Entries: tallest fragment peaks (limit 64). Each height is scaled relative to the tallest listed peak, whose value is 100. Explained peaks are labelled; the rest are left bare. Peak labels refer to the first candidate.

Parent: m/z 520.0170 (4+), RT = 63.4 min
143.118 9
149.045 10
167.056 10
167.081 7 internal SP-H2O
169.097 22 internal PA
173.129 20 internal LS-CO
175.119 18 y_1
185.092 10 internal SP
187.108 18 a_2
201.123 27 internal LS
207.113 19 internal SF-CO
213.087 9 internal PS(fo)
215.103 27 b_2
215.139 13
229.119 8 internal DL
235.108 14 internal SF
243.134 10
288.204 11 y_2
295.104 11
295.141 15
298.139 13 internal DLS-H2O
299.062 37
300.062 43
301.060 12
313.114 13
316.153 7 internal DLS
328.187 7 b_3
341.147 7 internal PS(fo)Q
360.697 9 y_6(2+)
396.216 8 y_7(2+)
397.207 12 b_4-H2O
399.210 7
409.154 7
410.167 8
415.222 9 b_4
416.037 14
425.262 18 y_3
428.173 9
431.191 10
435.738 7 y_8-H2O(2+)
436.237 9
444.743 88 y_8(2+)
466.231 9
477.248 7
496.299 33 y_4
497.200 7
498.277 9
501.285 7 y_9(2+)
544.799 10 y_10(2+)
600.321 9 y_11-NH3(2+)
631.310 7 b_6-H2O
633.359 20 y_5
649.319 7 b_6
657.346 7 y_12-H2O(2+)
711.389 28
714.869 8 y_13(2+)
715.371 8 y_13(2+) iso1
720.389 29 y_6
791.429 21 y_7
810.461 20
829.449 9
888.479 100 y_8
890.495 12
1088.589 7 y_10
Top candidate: VDLSFSPS(fo)QSLPASHAHLR
Estimated confidence: 0.85
Modifications: formylation on S8; Molecular formula: C91H141N27O29; Calculated monoisotopic mass: 2076.0389 Da; Share of listed intensity explained: 66%; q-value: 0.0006; From protein: Alpha-2-macroglobulin (A2M, P01023); Residues: 568-586; Precursor neutral mass: 2076.039 Da

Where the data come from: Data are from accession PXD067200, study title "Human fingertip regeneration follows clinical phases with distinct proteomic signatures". The sample derives from Homo sapiens. Human fingertip amputations were treated with a silicone finger cap with a reservoir from which wound fluid was collected at regular intervals during regeneration. Wound fluid proteomes were profiled by gel-based LC-MS/MS to characterize four clinically defined regeneration phases (coagulation, hypergranulation, proliferation, epithelialization). Each wound fluid sample was separated on a gel and cut into several regions that were measured separately. Sample details: material: wound fluid; clinical group: fingertip amputation wound; treatment: silicone finger cap. Proteins were cut into peptides with trypsin. What were the spectra measured on? Q Exactive HF.